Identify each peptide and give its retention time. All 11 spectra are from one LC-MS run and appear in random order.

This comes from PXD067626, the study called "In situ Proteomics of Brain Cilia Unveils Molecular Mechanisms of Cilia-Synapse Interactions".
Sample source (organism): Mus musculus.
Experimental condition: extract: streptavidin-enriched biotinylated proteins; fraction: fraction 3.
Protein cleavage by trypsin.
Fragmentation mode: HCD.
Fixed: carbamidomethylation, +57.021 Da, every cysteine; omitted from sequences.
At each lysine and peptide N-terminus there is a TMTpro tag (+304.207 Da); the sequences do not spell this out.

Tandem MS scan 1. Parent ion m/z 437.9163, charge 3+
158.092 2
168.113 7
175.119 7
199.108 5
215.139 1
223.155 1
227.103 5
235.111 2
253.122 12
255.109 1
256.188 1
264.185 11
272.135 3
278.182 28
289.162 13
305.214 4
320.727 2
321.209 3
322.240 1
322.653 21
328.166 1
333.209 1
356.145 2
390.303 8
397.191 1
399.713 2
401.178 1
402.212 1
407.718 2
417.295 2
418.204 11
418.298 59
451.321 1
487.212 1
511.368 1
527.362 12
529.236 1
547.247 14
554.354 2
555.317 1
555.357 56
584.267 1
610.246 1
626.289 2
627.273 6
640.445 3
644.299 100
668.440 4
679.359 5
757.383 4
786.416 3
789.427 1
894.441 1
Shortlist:
- LHIPEENR 99%
Interpreted peaks: 158.09 -> y1-NH3; 175.12 -> y1; 199.11 -> internal PE-CO; 227.10 -> internal PE; 272.14 -> y2-NH3; 278.18 -> b2++; 289.16 -> y2; 305.21 -> cleaved tag; 322.65 -> y5++; 356.15 -> internal PEE; 390.30 -> a1; 401.18 -> y3-NH3; 418.20 -> y3; 418.30 -> b1; 527.36 -> a2; 529.24 -> y4-H2O; 547.25 -> y4; 555.36 -> b2; 626.29 -> y5-H2O; 627.27 -> y5-NH3; 640.45 -> a3; 644.30 -> y5; 668.44 -> b3; 757.38 -> y6; 894.44 -> y7
Retention time: 32.8 min

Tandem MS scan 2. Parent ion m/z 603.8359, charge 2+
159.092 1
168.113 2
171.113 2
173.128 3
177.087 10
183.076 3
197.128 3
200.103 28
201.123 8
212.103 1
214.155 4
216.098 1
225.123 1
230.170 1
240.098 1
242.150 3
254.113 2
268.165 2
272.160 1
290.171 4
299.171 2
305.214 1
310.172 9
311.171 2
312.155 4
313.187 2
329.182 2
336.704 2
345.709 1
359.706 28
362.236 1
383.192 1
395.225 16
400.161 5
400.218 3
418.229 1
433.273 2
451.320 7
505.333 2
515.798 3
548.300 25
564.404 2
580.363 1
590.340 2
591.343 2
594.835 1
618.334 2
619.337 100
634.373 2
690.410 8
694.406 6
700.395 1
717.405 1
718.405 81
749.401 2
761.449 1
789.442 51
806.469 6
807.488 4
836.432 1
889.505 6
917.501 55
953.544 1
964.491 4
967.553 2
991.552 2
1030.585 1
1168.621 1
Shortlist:
- GADAVAQISA 99%
Interpreted peaks: 171.11 -> internal AV; 173.13 -> internal IS-CO; 177.09 -> y2; 200.10 -> internal AQ; 201.12 -> internal IS; 214.16 -> internal QI-CO; 242.15 -> internal QI; 272.16 -> y3-H2O; 290.17 -> y3; 299.17 -> internal VAQ; 305.21 -> cleaved tag; 311.17 -> internal QIS-H2O; 313.19 -> internal AQI; 329.18 -> internal QIS; 362.24 -> b1; 400.22 -> y4-H2O; 418.23 -> y4; 433.27 -> b2; 548.30 -> b3; 591.34 -> a4; 594.84 -> parent-H2O++; 619.34 -> b4; 690.41 -> a5; 700.40 -> b5-H2O; 718.41 -> b5; 761.45 -> a6; 789.44 -> b6; 889.51 -> a7; 917.50 -> b7; 1030.59 -> b8
Retention time: 41.5 min

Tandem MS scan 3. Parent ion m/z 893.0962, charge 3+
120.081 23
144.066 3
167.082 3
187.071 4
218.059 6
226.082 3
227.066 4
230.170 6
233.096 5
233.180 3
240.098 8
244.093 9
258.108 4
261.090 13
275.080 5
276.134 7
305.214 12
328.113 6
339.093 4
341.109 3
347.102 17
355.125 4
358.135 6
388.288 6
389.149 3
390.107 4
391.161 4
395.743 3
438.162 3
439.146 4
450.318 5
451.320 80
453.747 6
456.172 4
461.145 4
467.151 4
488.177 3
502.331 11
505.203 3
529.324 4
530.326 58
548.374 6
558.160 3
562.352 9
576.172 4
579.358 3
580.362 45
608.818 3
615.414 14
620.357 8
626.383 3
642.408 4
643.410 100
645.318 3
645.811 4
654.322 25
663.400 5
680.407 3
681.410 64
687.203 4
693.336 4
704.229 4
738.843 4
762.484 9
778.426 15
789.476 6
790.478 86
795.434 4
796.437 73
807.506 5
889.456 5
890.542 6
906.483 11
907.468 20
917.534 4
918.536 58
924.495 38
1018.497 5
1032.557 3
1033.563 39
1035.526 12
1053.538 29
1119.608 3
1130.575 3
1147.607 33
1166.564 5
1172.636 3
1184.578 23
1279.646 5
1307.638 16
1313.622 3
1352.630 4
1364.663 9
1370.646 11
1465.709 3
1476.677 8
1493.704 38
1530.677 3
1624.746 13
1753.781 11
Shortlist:
- PQLFQDNCGEMEQDTEK 99%
Interpreted peaks: 120.08 -> F immonium; 187.07 -> internal GE; 218.06 -> internal CG; 233.10 -> internal EM-CO; 240.10 -> internal EQ-H2O; 244.09 -> internal QD; 258.11 -> internal EQ; 261.09 -> internal EM; 275.08 -> internal NC; 276.13 -> internal FQ; 305.21 -> cleaved tag; 347.10 -> internal CGE; 358.14 -> internal QDN; 389.15 -> internal MEQ; 390.11 -> internal DNC; 391.16 -> internal FQD; 451.32 -> y1; 453.75 -> y5-H2O++; 461.15 -> internal NCGE; 502.33 -> a2; 505.20 -> internal FQDN; 530.33 -> b2; 562.35 -> y2-H2O; 580.36 -> y2; 615.41 -> a3; 626.38 -> b3-NH3; 643.41 -> b3; 663.40 -> y3-H2O; 681.41 -> y3; 762.48 -> a4; 778.43 -> y4-H2O; 790.48 -> b4; 796.44 -> y4; 890.54 -> a5; 906.48 -> y5-H2O; 907.47 -> y5-NH3; 918.54 -> b5; 924.50 -> y5; 1033.56 -> b6; 1035.53 -> y6-H2O; 1053.54 -> y6; 1119.61 -> a7; 1130.58 -> b7-NH3; 1147.61 -> b7; 1166.56 -> y7-H2O; 1184.58 -> y7; 1279.65 -> a8; 1307.64 -> b8; 1313.62 -> y8; 1352.63 -> y9-H2O; 1364.66 -> b9; 1370.65 -> y9; 1465.71 -> a10; 1476.68 -> b10-NH3; 1493.70 -> b10; 1530.68 -> y10; 1624.75 -> b11; 1753.78 -> b12
Retention time: 63.2 min

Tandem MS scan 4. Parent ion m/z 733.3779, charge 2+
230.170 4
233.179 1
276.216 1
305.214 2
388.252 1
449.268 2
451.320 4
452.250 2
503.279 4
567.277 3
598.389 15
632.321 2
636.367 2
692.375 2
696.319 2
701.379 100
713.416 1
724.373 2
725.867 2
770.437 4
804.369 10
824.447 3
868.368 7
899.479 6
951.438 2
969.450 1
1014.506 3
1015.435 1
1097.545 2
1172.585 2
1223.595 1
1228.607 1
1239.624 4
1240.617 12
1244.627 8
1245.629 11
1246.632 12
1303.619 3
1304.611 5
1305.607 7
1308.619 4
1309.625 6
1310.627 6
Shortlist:
- M(ox)DEGN(deam)FK 99%
Interpreted peaks: 305.21 -> cleaved tag; 451.32 -> y1; 452.25 -> b1; 503.28 -> b2-CH4SO; 567.28 -> b2; 598.39 -> y2; 632.32 -> b3-CH4SO; 696.32 -> b3; 701.38 -> parent-CH4SO++; 713.42 -> y3; 724.37 -> parent-H2O++; 770.44 -> y4; 804.37 -> b5-CH4SO; 868.37 -> b5; 899.48 -> y5; 951.44 -> b6-CH4SO; 1014.51 -> y6; 1015.44 -> b6
Retention time: 30.5 min

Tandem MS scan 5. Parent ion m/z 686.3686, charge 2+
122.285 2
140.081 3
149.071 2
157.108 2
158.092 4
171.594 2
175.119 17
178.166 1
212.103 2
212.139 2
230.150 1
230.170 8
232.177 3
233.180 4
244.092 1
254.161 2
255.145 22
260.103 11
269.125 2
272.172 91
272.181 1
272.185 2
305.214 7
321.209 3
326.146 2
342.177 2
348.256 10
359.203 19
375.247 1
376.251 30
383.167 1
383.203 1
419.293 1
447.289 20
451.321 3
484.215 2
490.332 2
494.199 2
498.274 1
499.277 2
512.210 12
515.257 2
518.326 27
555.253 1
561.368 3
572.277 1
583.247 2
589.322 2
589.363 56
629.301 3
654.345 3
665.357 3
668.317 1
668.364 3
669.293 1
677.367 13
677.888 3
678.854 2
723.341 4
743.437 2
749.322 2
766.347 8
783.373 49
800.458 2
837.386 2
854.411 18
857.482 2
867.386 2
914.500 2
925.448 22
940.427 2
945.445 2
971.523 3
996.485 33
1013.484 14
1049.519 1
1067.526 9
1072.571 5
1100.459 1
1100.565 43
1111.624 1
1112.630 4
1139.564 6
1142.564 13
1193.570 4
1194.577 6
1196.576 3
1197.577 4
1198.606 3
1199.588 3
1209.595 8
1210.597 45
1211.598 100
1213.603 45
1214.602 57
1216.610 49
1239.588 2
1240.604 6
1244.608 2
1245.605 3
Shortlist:
- AAAAPGGGGGEPR 99%
Interpreted peaks: 157.11 -> y1-H2O; 158.09 -> y1-NH3; 175.12 -> y1; 212.10 -> internal PGG; 244.09 -> internal GGE; 254.16 -> y2-H2O; 255.15 -> y2-NH3; 269.13 -> internal PGGG; 272.17 -> y2; 305.21 -> cleaved tag; 326.15 -> internal PGGGG; 348.26 -> a1; 376.25 -> b1; 383.17 -> internal PGGGGG; 383.20 -> y3-H2O; 419.29 -> a2; 447.29 -> b2; 490.33 -> a3; 515.26 -> y5; 518.33 -> b3; 555.25 -> y6-NH3; 561.37 -> a4; 572.28 -> y6; 589.36 -> b4; 629.30 -> y7; 668.32 -> y8-H2O; 669.29 -> y8-NH3; 677.37 -> parent-H2O++; 743.44 -> b6; 766.35 -> y9-NH3; 783.37 -> y9; 800.46 -> b7; 837.39 -> y10-NH3; 854.41 -> y10; 857.48 -> b8; 914.50 -> b9; 925.45 -> y11; 971.52 -> b10; 996.49 -> y12; 1072.57 -> a11; 1100.57 -> b11
Retention time: 11.1 min

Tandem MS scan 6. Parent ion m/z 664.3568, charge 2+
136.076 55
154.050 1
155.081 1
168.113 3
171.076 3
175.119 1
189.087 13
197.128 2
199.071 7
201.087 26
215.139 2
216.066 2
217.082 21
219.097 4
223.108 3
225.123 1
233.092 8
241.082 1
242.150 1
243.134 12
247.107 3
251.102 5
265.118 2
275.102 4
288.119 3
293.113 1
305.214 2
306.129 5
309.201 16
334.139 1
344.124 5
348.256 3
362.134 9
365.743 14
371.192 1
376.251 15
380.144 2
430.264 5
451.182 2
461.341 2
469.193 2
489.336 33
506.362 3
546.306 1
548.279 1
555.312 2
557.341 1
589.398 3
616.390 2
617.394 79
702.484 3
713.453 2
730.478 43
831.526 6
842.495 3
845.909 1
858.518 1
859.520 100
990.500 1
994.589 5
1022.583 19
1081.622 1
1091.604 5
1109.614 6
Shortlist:
- AIQLEYSEA 99%
Interpreted peaks: 136.08 -> Y immonium; 189.09 -> internal SE-CO; 199.07 -> internal SE-H2O; 201.09 -> y2-H2O; 215.14 -> internal LE-CO; 217.08 -> internal SE; 219.10 -> y2; 223.11 -> internal YS-CO; 225.12 -> internal LE-H2O; 233.09 -> internal YS-H2O; 242.15 -> internal IQ; 243.13 -> internal LE; 251.10 -> internal YS; 265.12 -> internal EY-CO; 275.10 -> internal EY-H2O; 288.12 -> y3-H2O; 293.11 -> internal EY; 305.21 -> cleaved tag; 306.13 -> y3; 348.26 -> a1; 362.13 -> internal EYS-H2O; 371.19 -> internal QLE; 376.25 -> b1; 380.14 -> internal EYS; 451.18 -> y4-H2O; 461.34 -> a2; 469.19 -> y4; 489.34 -> b2; 589.40 -> a3; 617.39 -> b3; 702.48 -> a4; 713.45 -> b4-NH3; 730.48 -> b4; 831.53 -> a5; 842.50 -> b5-NH3; 859.52 -> b5; 994.59 -> a6; 1022.58 -> b6; 1081.62 -> a7; 1091.60 -> b7-H2O; 1109.61 -> b7
Retention time: 56.2 min

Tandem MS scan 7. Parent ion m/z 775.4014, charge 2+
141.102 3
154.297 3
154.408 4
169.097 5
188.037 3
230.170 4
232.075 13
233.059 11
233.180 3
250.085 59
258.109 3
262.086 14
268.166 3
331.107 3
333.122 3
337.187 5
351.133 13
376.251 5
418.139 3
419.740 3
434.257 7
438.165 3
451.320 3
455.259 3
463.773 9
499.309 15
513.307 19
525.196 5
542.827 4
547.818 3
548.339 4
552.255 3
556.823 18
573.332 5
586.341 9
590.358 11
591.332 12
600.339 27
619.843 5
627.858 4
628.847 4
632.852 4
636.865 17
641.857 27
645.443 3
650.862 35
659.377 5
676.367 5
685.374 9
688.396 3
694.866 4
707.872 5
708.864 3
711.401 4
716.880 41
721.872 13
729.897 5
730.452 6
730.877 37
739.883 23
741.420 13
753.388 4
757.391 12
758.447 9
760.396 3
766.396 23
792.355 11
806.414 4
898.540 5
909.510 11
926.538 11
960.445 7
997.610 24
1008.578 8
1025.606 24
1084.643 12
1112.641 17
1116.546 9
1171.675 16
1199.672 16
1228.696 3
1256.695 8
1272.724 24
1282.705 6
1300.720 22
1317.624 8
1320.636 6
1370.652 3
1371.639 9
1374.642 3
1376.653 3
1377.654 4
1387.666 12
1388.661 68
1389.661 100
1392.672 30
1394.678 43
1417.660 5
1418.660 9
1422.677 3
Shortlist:
- ERPAPAVSSTCA 99%
Interpreted peaks: 141.10 -> internal PA-CO; 169.10 -> internal PA; 232.08 -> y2-H2O; 250.09 -> y2; 262.09 -> internal TC; 268.17 -> internal PAV; 333.12 -> y3-H2O; 337.19 -> internal PAPA; 351.13 -> y3; 434.26 -> b1; 438.17 -> y4; 455.26 -> b6-NH3++; 463.77 -> b6++; 513.31 -> b7++; 525.20 -> y5; 547.82 -> b8-H2O++; 556.82 -> b8++; 573.33 -> b2-NH3; 590.36 -> b2; 591.33 -> b9-H2O++; 600.34 -> b9++; 641.86 -> b10-H2O++; 650.86 -> b10++; 721.87 -> b11-H2O++; 730.45 -> a4; 730.88 -> b11++; 741.42 -> b4-NH3; 758.45 -> b4; 766.40 -> parent-H2O++; 792.36 -> y8; 898.54 -> a6; 909.51 -> b6-NH3; 926.54 -> b6; 960.45 -> y10; 997.61 -> a7; 1008.58 -> b7-NH3; 1025.61 -> b7; 1084.64 -> a8; 1112.64 -> b8; 1116.55 -> y11; 1171.68 -> a9; 1199.67 -> b9; 1272.72 -> a10; 1282.71 -> b10-H2O; 1300.72 -> b10
Retention time: 18.2 min

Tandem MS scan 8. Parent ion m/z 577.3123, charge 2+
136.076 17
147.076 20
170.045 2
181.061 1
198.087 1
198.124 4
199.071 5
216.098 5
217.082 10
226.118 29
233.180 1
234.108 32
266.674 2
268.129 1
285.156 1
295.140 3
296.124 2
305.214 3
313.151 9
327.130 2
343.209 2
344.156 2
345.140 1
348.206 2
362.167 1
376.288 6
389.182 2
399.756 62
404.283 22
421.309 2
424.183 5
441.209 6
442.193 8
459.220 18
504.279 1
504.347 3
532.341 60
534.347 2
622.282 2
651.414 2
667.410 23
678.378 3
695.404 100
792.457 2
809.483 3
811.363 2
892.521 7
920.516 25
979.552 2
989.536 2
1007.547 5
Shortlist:
- VQYPQSQ 99%
Interpreted peaks: 136.08 -> Y immonium; 147.08 -> y1; 198.12 -> internal PQ-CO; 216.10 -> y2-H2O; 217.08 -> y2-NH3; 226.12 -> internal PQ; 234.11 -> y2; 295.14 -> internal PQS-H2O; 305.21 -> cleaved tag; 313.15 -> internal PQS; 344.16 -> y3-H2O; 345.14 -> y3-NH3; 362.17 -> y3; 376.29 -> a1; 389.18 -> internal QYP; 404.28 -> b1; 441.21 -> y4-H2O; 442.19 -> y4-NH3; 459.22 -> y4; 504.35 -> a2; 532.34 -> b2; 622.28 -> y5; 667.41 -> a3; 678.38 -> b3-NH3; 695.40 -> b3; 792.46 -> b4; 892.52 -> a5; 920.52 -> b5; 979.55 -> a6; 989.54 -> b6-H2O; 1007.55 -> b6
Retention time: 25.1 min

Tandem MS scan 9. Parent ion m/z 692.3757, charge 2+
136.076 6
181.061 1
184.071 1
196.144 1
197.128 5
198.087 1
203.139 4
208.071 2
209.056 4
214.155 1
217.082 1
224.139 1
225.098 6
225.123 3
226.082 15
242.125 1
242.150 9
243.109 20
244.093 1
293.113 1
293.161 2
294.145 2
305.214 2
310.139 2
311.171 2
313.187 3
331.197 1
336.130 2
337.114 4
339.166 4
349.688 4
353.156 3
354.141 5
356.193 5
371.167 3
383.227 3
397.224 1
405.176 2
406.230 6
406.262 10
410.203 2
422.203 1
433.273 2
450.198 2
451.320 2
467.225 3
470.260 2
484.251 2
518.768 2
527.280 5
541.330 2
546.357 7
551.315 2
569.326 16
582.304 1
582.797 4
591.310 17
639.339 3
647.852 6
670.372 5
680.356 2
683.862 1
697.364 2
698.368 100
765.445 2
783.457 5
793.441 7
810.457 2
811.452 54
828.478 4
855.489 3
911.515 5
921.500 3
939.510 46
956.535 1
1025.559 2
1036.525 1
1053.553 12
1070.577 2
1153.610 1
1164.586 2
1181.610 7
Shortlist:
- TYELQNQLA 99%
Interpreted peaks: 136.08 -> Y immonium; 203.14 -> y2; 214.16 -> internal LQ-CO; 242.15 -> internal LQ; 243.11 -> internal QN; 293.11 -> internal YE; 305.21 -> cleaved tag; 313.19 -> y3-H2O; 331.20 -> y3; 356.19 -> internal LQN; 371.17 -> internal QNQ; 406.26 -> b1; 484.25 -> internal LQNQ; 541.33 -> a2; 551.32 -> b2-H2O; 569.33 -> b2; 670.37 -> a3; 680.36 -> b3-H2O; 683.86 -> parent-NH3++; 698.37 -> b3; 783.46 -> a4; 793.44 -> b4-H2O; 811.45 -> b4; 911.52 -> a5; 921.50 -> b5-H2O; 939.51 -> b5; 1025.56 -> a6; 1036.53 -> b6-NH3; 1053.55 -> b6; 1153.61 -> a7; 1164.59 -> b7-NH3; 1181.61 -> b7
Retention time: 51.8 min

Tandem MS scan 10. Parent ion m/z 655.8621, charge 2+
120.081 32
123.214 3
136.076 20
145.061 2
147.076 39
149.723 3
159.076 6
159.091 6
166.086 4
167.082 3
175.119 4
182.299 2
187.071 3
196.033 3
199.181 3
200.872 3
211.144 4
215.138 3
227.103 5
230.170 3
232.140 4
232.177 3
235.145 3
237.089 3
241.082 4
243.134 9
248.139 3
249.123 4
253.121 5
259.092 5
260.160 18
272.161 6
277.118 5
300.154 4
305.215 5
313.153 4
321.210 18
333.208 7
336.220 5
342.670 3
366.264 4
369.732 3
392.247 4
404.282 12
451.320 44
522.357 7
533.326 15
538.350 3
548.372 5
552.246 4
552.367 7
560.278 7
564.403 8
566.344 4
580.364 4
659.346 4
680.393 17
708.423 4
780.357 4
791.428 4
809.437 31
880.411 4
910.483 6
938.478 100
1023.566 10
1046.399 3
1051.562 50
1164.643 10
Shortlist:
- VEFEELLQ 99%
Interpreted peaks: 120.08 -> F immonium; 147.08 -> y1; 241.08 -> internal EE-H2O; 243.13 -> y2-NH3; 249.12 -> internal EF-CO; 259.09 -> internal EE; 260.16 -> y2; 277.12 -> internal EF; 305.22 -> cleaved tag; 404.28 -> b1; 533.33 -> b2; 680.39 -> b3; 791.43 -> b4-H2O; 809.44 -> b4; 910.48 -> a5; 938.48 -> b5; 1023.57 -> a6; 1051.56 -> b6; 1164.64 -> b7
Retention time: 78.3 min

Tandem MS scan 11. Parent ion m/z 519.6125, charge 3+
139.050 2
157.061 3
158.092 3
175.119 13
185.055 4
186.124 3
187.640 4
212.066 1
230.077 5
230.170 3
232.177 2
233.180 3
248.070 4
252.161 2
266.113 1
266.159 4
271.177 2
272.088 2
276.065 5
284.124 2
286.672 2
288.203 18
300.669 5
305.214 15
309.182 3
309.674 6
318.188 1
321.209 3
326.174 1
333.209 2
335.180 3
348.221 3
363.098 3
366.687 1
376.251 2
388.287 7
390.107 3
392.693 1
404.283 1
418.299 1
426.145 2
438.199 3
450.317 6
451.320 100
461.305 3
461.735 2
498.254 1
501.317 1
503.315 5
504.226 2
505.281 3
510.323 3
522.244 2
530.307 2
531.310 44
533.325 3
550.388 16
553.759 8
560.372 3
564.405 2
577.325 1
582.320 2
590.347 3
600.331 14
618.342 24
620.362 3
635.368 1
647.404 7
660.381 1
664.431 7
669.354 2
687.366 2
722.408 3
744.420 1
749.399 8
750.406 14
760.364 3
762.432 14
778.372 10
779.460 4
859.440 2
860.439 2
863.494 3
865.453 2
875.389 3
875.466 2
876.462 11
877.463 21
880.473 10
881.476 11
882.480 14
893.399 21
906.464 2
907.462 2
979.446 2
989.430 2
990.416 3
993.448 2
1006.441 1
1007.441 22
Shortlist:
- PESCDNVK 99%
Interpreted peaks: 230.08 -> internal DN; 248.07 -> internal SC; 276.07 -> internal CD; 305.21 -> cleaved tag; 363.10 -> internal SCD; 390.11 -> internal CDN; 451.32 -> y1; 461.74 -> y5-NH3++; 503.32 -> a2; 531.31 -> b2; 550.39 -> y2; 590.35 -> a3; 600.33 -> b3-H2O; 618.34 -> b3; 647.40 -> y3-NH3; 664.43 -> y3; 760.36 -> b4-H2O; 762.43 -> y4-NH3; 778.37 -> b4; 779.46 -> y4; 875.39 -> b5-H2O; 893.40 -> b5; 979.45 -> a6; 989.43 -> b6-H2O; 990.42 -> b6-NH3; 1007.44 -> b6
Retention time: 23.6 min